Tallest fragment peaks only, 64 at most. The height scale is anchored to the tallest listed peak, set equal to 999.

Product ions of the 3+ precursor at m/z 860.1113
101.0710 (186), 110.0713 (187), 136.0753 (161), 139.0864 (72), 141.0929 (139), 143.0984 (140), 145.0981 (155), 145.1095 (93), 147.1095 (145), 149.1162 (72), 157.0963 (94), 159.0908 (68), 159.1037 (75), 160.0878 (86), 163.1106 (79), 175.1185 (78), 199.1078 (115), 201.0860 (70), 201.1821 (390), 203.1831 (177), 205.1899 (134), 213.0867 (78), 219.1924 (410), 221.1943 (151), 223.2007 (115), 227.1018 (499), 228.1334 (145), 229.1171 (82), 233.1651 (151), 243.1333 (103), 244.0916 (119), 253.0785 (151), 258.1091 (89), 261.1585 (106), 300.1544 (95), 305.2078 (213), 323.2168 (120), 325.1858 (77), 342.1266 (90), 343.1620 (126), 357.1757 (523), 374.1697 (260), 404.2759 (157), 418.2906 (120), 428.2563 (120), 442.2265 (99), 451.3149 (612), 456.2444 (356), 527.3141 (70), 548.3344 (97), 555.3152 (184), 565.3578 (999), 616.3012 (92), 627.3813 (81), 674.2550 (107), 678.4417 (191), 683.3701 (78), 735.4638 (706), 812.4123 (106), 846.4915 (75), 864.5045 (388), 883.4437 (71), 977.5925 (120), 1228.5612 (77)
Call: LDQVVQEAETDPEFLEGINK[+304.2054]
Reliability: 0.99
Close rivals: none
Mods: an iTRAQ 8-plex tag on K20
Bond coverage: 14 of 19
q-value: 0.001
Source protein: Uncharacterized protein (C7M84_005235, A0A423TIE9)
Measured neutral mass: 2577.312 Da
Order taken from the database: L1-D2, E9-D11, P12-F14
Ions assigned: 101.0710 is immonium Q | 199.1078 is int. PE-CO | 201.0860 is int. EA | 213.0867 is int. DP | 227.1018 is int. PE | 228.1334 is int. QV | 229.1171 is b2 | 233.1651 is int. FL-CO | 243.1333 is int. LE | 244.0916 is int. DQ | 258.1091 is int. QE | 261.1585 is int. FL | 300.1544 is int. LEG | 342.1266 is int. DPE | 343.1620 is int. DQV | 357.1757 is b3 | 374.1697 is int. PEF | 442.2265 is int. DQVV | 451.3149 is y1 | 456.2444 is b4 | 527.3141 is a5 | 548.3344 is y2-NH3 | 555.3152 is b5 | 565.3578 is y2 | 678.4417 is y3 | 683.3701 is b6 | 735.4638 is y4 | 812.4123 is b7 | 846.4915 is y5-H2O | 864.5045 is y5 | 883.4437 is b8 | 977.5925 is y6 | 1228.5612 is b11

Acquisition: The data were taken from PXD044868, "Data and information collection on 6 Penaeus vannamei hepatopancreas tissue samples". Organism: Penaeus vannamei. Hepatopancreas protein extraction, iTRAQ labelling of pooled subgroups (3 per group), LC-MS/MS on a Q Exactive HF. Conditions of this sample: material: hepatopancreas; treatment: white spot syndrome virus infection; time: 12 h post infection. Enzyme used for proteolysis: trypsin. Instrument | Q Exactive HF.